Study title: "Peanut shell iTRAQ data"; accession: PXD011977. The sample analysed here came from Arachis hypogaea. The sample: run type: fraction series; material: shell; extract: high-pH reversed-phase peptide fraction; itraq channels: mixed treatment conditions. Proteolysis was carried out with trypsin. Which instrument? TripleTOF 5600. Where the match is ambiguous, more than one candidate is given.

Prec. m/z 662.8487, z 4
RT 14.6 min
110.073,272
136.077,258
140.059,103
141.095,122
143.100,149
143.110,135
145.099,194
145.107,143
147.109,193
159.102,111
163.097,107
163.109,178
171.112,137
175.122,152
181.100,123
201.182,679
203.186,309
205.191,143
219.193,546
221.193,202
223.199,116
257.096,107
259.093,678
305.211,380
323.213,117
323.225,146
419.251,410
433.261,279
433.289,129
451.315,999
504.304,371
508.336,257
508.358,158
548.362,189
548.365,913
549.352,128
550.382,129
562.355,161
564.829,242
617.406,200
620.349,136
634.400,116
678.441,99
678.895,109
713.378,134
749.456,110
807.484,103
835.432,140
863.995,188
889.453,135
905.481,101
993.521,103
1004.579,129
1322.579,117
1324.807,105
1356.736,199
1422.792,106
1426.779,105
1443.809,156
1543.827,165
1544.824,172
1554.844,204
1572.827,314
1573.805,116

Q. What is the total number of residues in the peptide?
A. Peptide length = 15 residues.

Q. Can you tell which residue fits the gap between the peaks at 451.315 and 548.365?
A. Subtraction gives 97.050, which matches the residue mass of proline (P) (97.053).

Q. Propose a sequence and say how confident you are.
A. [iTRAQ8plex]-K[iTRAQ8plex]FEDLDSEPTESNPK[iTRAQ8plex]
Estimated confidence: 0.99

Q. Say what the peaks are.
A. {"y1": 451.315, "y2": 548.365, "tag ion": 305.211, "b8": 1572.827, "b4²⁺": 564.829, "b8-H2O": 1554.844, "b6": 1356.736, "a8": 1544.824, "b7": 1443.809, "b9²⁺": 835.432, "b7-H2O²⁺": 713.378, "y4": 749.456, "b6²⁺": 678.895, "b7-NH3": 1426.779}

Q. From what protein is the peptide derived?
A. K Homology domain-containing protein (Ahy_A05g024797, A0A445D6N7), residues 21 to 35 (other genes whose proteins hold it: 1).

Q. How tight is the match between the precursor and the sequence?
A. Since the calculated m/z is 662.8600, the error works out to -17.1 ppm.

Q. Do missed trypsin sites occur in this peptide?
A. 1, on the C-terminal side of K1.

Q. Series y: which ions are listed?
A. y1, y2 and y4.